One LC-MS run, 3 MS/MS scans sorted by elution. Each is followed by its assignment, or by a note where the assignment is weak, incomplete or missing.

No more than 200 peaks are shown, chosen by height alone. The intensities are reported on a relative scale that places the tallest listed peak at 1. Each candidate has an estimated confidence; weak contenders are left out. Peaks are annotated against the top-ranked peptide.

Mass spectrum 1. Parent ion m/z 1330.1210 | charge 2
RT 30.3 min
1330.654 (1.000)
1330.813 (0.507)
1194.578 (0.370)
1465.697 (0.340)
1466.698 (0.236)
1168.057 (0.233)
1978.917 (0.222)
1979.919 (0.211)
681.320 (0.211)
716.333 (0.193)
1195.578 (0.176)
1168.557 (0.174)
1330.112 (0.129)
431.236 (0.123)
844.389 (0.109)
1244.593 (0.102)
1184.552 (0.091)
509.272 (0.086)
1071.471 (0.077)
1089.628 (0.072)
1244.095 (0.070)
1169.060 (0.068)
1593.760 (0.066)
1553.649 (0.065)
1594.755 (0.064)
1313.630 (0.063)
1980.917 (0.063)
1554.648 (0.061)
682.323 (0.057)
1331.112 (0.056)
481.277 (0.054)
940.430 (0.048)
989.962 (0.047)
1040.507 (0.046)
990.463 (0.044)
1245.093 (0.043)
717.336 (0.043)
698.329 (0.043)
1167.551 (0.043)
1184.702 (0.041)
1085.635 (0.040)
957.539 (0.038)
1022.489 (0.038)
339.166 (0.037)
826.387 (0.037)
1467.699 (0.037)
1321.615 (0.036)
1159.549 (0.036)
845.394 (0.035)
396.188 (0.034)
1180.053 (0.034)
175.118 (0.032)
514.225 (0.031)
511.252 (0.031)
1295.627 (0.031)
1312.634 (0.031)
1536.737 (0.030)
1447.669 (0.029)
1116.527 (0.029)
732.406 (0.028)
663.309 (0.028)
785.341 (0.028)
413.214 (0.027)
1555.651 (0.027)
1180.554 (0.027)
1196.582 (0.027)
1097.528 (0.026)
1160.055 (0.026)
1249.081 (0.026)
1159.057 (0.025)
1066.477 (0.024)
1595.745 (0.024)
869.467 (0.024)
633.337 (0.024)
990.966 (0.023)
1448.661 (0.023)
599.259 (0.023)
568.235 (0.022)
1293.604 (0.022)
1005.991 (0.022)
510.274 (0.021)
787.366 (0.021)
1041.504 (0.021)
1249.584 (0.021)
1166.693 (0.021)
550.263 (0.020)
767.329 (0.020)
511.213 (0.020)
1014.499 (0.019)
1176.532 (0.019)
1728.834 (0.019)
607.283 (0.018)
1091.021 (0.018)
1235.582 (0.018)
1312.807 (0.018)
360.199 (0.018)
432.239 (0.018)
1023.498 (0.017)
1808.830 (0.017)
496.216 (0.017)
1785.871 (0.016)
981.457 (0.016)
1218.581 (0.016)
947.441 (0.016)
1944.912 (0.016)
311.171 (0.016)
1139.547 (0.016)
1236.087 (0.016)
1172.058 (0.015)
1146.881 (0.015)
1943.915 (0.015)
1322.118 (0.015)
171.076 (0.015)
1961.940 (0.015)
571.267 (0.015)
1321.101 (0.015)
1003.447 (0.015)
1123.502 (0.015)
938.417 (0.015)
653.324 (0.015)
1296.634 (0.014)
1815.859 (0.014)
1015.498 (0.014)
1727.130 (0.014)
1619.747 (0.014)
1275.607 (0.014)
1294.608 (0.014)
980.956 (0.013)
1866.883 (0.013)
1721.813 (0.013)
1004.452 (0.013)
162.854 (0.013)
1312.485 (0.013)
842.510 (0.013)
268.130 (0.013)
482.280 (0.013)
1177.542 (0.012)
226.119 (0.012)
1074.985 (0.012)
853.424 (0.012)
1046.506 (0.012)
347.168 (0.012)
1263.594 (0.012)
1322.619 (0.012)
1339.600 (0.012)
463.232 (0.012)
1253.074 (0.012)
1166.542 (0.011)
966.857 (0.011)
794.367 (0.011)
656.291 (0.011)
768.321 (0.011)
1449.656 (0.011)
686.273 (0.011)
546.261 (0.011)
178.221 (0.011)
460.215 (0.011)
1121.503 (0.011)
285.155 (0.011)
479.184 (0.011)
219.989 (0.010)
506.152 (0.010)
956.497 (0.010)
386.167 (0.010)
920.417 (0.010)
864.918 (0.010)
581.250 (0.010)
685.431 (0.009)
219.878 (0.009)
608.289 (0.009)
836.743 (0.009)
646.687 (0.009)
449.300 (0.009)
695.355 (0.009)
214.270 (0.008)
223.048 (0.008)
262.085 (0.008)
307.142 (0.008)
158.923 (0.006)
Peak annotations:
171.076,internal-P(ox)G
175.118,y1
226.119,internal-GPA
268.130,internal-P(ox)GP
311.171,internal-GPVG
339.166,internal-P(ox)GPA
360.199,y3
386.167,internal-P(ox)GSQ
396.188,internal-P(ox)GPAG
431.236,y4
432.239,y4 iso1
509.272,internal-P(ox)GPAGL
510.274,internal-P(ox)GPAGL iso1
511.213,b6
514.225,internal-P(ox)GSQGA
546.261,y5
568.235,b7
653.324,a8
663.309,b8-H2O
681.320,b8
682.323,b8 iso1
698.329,y7-H2O
716.333,y7
717.336,y7 iso1
787.366,y8
794.367,b9
826.387,y9-H2O
844.389,y9
845.394,y9 iso1
920.417,b11-H2O
938.417,b11
980.956,y22-H2O^2
981.457,y22-H2O^2 iso1
989.962,y22^2
990.463,y22^2 iso1
990.966,y22^2 iso2
1022.489,y11-H2O
1023.498,y11-H2O iso1
1040.507,y11
1041.504,y11 iso1
1046.506,y23^2
1066.477,b12
1097.528,y12
1123.502,b13
1159.057,y26^2
1159.549,y26^2 iso1
1160.055,y26^2 iso2
1176.532,b14-H2O
1177.542,b14-H2O iso1
1194.578,y13
1195.578,y13 iso1
1196.582,y13 iso2
1235.582,y28-NH3^2
1236.087,y28-NH3^2 iso1
1244.095,y28^2
1244.593,y28^2 iso1
1245.093,y28^2 iso2
1295.627,y14
1296.634,y14 iso1
1321.101,precursor-H2O^2
1321.615,precursor-NH3^2
1322.118,precursor-NH3^2 iso1
1322.619,precursor-NH3^2 iso2
1330.112,precursor^2
1465.697,y16
1466.698,y16 iso1
1467.699,y16 iso2
1536.737,y17
1593.760,y18
1594.755,y18 iso1
1595.745,y18 iso2
1721.813,y19
1808.830,y20
1815.859,b21
1943.915,b23
1944.912,b23 iso1
1978.917,y22
1979.919,y22 iso1
1980.917,y22 iso2
Call: GDP(ox)GPAGLP(ox)GSQGAP(ox)GTPGPVGAP(ox)GDAGQR (0.70)

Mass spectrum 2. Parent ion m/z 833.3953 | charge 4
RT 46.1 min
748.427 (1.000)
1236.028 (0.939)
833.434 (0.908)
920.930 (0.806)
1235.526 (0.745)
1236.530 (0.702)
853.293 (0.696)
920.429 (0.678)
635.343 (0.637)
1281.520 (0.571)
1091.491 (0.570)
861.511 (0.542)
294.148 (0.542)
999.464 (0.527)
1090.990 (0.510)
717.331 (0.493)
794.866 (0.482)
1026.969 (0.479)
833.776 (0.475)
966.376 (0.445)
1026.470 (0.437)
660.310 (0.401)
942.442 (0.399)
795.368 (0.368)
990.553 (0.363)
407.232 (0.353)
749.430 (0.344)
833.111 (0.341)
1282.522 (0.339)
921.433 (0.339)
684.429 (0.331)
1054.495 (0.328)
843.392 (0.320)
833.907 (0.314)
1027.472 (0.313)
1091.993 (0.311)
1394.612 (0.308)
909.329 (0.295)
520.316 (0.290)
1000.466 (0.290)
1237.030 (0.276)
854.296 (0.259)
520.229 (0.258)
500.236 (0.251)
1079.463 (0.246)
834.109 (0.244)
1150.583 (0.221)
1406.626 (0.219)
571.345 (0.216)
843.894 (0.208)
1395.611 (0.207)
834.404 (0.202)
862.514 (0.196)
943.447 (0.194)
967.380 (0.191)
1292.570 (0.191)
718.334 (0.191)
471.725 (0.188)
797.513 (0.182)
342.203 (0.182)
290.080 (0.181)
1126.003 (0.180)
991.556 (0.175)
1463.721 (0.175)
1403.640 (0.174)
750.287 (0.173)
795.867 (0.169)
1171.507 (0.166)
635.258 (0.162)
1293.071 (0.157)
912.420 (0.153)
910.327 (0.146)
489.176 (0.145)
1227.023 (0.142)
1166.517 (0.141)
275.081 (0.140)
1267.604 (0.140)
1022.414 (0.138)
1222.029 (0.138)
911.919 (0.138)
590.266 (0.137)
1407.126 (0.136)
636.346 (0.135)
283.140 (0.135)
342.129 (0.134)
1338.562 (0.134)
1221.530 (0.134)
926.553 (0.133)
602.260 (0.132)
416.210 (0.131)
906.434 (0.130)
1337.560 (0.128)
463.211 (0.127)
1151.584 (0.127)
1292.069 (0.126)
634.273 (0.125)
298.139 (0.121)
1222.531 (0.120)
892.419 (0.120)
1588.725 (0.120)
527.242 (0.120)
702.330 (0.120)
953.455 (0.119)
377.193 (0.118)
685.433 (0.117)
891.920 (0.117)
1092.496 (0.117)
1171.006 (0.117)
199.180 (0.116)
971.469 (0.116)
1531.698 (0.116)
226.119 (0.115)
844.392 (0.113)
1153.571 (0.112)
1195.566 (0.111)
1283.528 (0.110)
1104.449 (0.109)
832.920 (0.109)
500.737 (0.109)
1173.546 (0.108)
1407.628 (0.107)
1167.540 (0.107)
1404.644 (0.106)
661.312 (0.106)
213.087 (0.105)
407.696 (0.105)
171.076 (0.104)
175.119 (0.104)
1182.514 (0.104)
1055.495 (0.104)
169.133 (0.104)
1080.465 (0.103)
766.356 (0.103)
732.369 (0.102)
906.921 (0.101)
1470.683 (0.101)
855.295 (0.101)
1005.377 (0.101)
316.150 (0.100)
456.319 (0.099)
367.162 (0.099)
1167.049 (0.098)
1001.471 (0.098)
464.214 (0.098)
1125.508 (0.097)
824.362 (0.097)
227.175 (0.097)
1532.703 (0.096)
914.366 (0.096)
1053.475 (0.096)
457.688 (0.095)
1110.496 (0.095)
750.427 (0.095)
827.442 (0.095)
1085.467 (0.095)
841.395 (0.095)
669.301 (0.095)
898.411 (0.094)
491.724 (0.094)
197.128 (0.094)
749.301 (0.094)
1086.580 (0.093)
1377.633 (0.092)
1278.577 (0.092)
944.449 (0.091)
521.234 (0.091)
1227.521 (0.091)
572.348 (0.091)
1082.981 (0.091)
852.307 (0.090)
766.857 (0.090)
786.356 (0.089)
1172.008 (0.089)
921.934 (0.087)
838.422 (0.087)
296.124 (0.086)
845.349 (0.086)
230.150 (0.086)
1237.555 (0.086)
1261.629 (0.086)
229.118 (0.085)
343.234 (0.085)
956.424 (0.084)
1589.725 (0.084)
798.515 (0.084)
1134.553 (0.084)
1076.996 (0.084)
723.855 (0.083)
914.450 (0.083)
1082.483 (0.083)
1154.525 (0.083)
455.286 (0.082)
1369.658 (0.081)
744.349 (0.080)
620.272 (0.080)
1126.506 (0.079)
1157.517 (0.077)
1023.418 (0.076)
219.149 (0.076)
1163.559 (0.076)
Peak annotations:
171.076,internal-P(ox)G
199.180,internal-IL-CO
213.087,internal-PD
226.119,internal-PQ
227.175,internal-IL
229.118,internal-LD
230.150,y2-CH4SO
283.140,internal-GPQ
290.080,internal-EC(cam)
294.148,y2
342.129,internal-PDE
342.203,internal-ILD
343.234,y3-CH4SO
367.162,internal-PGPD
377.193,b3
407.232,y3
407.696,b8^2
455.286,internal-ILDI
456.319,y4-CH4SO
463.211,b9-NH3^2
464.214,internal-PPGPD
471.725,b9^2
491.724,b10-NH3^2
500.236,b10^2
500.737,b10^2 iso1
520.316,y4
571.345,y5-CH4SO
572.348,y5-CH4SO iso1
590.266,internal-PP(ox)GHQG
635.343,y5
636.346,y5 iso1
660.310,b6
661.312,b6 iso1
684.429,y6-CH4SO
685.433,y6-CH4SO iso1
702.330,b14^2
717.331,b7
718.334,b7 iso1
748.427,y6
749.430,y6 iso1
750.427,y6 iso2
766.356,b15^2
766.857,b15^2 iso1
786.356,b16-NH3^2
794.866,b16^2
795.368,b16^2 iso1
795.867,b16^2 iso2
797.513,y7-CH4SO
798.515,y7-CH4SO iso1
843.392,b17^2
843.894,b17^2 iso1
844.392,b17^2 iso2
861.511,y7
862.514,y7 iso1
891.920,b18^2
892.419,b18^2 iso1
911.919,b19-NH3^2
912.420,b19-NH3^2 iso1
914.450,a9
920.429,b19^2
920.930,b19^2 iso1
921.433,b19^2 iso2
921.934,b19^2 iso3
926.553,y8-CH4SO
942.442,b9
943.447,b9 iso1
944.449,b9 iso2
971.469,a10
990.553,y8
991.556,y8 iso1
999.464,b10
1000.466,b10 iso1
1001.471,b10 iso2
1026.470,b21^2
1026.969,b21^2 iso1
1027.472,b21^2 iso2
1082.483,b22-NH3^2
1082.981,b22-NH3^2 iso1
1086.580,y9-CH4SO
1090.990,b22^2
1091.491,b22^2 iso1
1091.993,b22^2 iso2
1092.496,b22^2 iso3
1150.583,y9
1151.584,y9 iso1
1171.006,b23^2
1171.507,b23^2 iso1
1172.008,b23^2 iso2
1227.023,b24-NH3^2
1227.521,b24-NH3^2 iso1
1235.526,b24^2
1236.028,b24^2 iso1
1236.530,b24^2 iso2
1237.030,b24^2 iso3
1292.069,b25^2
1292.570,b25^2 iso1
1293.071,b25^2 iso2
1377.633,y11-NH3
1403.640,b14
1404.644,b14 iso1
1531.698,b15
1532.703,b15 iso1
1588.725,b16
1589.725,b16 iso1
Call: GYRGPEGPQGPP(ox)GHQGPPGPDEC(cam)EILDIIM(ox)K (0.70)

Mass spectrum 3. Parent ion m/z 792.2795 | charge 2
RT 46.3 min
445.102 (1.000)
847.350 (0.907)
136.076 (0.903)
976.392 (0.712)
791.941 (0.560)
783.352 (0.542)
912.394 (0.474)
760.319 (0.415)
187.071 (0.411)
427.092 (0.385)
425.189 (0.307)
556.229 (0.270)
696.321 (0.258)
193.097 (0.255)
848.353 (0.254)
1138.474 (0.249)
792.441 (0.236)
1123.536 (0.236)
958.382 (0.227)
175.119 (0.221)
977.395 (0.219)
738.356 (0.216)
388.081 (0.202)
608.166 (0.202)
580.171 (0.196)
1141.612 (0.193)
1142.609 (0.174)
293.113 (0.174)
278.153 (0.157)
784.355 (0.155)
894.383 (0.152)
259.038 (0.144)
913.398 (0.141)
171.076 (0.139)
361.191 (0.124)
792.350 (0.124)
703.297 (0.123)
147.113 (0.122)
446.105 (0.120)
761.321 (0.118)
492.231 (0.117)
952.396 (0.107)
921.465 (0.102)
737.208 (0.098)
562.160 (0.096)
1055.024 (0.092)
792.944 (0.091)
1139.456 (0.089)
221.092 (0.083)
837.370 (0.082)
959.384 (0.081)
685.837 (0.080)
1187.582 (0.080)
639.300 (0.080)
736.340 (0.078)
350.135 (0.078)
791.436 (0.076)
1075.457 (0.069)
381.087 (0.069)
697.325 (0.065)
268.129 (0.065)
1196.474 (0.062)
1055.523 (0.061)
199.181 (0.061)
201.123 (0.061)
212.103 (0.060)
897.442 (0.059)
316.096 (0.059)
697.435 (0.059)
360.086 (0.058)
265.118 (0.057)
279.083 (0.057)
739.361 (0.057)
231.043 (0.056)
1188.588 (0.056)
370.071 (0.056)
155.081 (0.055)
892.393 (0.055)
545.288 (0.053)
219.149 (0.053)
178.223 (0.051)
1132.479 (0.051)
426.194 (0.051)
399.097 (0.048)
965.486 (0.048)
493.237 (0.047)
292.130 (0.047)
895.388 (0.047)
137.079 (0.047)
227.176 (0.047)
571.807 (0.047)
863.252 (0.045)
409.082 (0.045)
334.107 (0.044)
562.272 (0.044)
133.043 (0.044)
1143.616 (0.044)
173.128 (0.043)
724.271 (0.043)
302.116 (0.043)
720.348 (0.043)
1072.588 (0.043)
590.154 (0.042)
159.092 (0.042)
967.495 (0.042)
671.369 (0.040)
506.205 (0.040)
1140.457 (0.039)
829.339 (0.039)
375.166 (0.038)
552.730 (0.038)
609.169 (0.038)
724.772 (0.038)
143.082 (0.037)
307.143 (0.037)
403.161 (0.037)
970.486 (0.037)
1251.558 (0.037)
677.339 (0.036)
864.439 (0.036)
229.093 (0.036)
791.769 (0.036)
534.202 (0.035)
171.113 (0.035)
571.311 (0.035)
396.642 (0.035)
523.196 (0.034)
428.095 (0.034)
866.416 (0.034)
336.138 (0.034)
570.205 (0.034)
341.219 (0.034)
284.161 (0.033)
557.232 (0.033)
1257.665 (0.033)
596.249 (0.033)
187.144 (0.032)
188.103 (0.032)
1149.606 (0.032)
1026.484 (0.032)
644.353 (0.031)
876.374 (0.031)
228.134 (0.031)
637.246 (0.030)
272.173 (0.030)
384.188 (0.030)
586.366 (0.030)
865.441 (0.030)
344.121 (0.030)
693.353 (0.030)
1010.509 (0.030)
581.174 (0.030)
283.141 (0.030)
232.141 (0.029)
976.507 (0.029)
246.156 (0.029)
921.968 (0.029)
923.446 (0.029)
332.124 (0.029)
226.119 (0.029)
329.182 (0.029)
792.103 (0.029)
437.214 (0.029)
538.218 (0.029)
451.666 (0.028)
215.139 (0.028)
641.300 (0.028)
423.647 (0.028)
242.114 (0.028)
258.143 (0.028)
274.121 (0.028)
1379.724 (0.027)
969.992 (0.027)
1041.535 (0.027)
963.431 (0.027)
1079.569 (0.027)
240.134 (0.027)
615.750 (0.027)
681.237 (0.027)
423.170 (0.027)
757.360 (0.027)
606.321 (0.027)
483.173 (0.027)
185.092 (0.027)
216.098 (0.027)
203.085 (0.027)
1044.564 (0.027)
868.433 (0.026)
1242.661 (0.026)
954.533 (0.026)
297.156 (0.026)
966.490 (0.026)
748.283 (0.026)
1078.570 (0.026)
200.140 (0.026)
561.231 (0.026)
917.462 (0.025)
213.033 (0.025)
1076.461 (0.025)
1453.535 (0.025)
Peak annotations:
136.076,Y immonium
137.079,Y immonium iso1
147.113,y1
187.071,internal-EG
193.097,internal-GY-CO
221.092,internal-GY
231.043,a2
259.038,b2
265.118,internal-YE-CO
274.121,internal-SGF-H2O
278.153,y2
279.083,internal-MM(ox)
292.130,internal-SGF
293.113,internal-YE
332.124,internal-EGY-H2O
336.138,internal-GFM
350.135,internal-EGY
360.086,a3
361.191,y3-CH4SO
370.071,b3-H2O
388.081,b3
423.170,internal-SGFM
425.189,y3
426.194,y3 iso1
427.092,b4-H2O
428.095,b4-H2O iso1
445.102,b4
446.105,b4 iso1
483.173,internal-GFMM(ox)
492.231,y4-CH4SO
493.237,y4-CH4SO iso1
538.218,y4-H2O
556.229,y4
557.232,y4 iso1
561.231,y9-H2O^2
580.171,a5
581.174,a5 iso1
590.154,b5-H2O
608.166,b5
609.169,b5 iso1
639.300,y5-CH4SO
696.321,y6-CH4SO
697.325,y6-CH4SO iso1
703.297,y5
737.208,b6
760.319,y6
761.321,y6 iso1
783.352,y7-CH4SO
784.355,y7-CH4SO iso1
829.339,y7-H2O
847.350,y7
848.353,y7 iso1
863.252,b8-H2O
912.394,y8-CH4SO
913.398,y8-CH4SO iso1
958.382,y8-H2O
959.384,y8-H2O iso1
976.392,y8
977.395,y8 iso1
1075.457,y9-CH4SO
1076.461,y9-CH4SO iso1
1132.479,y10-CH4SO
1139.456,y9
1140.457,y9 iso1
1196.474,y10
Call: C(pyrocam)DEGYESGFMM(ox)MK (0.70)

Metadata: Taxonomy: Homo sapiens. Digestion protease: trypsin. Fragmentation by HCD; spectra measured on Orbitrap Fusion Lumos.